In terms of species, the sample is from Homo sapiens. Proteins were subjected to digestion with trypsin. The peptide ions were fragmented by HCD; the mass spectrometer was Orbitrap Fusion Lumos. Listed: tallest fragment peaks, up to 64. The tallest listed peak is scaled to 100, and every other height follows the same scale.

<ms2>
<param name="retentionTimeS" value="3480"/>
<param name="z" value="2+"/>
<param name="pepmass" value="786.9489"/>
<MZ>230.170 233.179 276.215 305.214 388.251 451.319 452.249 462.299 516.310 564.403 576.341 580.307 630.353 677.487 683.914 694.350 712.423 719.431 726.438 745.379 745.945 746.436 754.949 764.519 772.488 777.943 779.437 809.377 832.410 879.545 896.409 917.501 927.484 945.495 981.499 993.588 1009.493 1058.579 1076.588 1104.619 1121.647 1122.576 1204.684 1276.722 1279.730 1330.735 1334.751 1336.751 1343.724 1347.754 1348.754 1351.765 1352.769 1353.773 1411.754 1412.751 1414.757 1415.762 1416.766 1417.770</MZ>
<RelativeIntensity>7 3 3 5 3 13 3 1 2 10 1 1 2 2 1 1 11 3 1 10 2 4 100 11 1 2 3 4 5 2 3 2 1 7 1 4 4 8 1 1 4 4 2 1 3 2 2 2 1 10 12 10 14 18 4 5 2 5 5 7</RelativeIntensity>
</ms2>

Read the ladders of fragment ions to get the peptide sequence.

The 2+ precursor at m/z 786.9489 corresponds to a neutral mass of 1571.883 Da.

y ions in order from the C-terminus, measured from water plus a proton (19.018):
y1 451.319: +432.301 = K(+304.21)
y2 564.403: +113.084 = L/I
y3 677.487: +113.084 = L/I
y4 764.519: +87.032 = S
y5 879.545: +115.026 = D
y6 993.588: +114.043 = N
y7 1121.647: +128.059 = Q
Going from the last y ion to the whole peptide (MH+): 451.24 = M(+15.99) with the terminal +304.21

Stepping through the b ions from the N-terminus, beginning from a proton (1.007):
b1 452.249: +451.242 = M(+15.99) with the terminal +304.21
b2 580.307: +128.058 = Q
b3 694.350: +114.043 = N
b4 809.377: +115.027 = D
b5 896.409: +87.032 = S
b6 1009.493: +113.084 = L/I
b7 1122.576: +113.083 = L/I
MH+ - H2O - last b ion: 432.30 = K(+304.21)

Match = [+304.2071]-M[+15.9949]QNDSILK[+304.2071], mass (calc.) = 1571.884 Da. The steps do not tell L from I, so the letters chosen there are not shown by the ladders.

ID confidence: 99%
Interpreted peaks:
- p-CH4SO 2+, 754.949
- y1, 451.319
- y4, 764.519
- y2, 564.403
- b4-CH4SO, 745.379
- b7-CH4SO, 1058.579
- b6-CH4SO, 945.495
- b5-CH4SO, 832.410
- tag ion, 305.214
- b7, 1122.576
- b6, 1009.493
- y7, 1121.647
- y6, 993.588
- b4, 809.377
- b5, 896.409
- b1, 452.249
- y3, 677.487
- y5, 879.545
- b3-CH4SO, 630.353
- p-H2O 2+, 777.943
- b2-CH4SO, 516.310
- y7-NH3, 1104.619
- a6, 981.499
- b3, 694.350
- b2, 580.307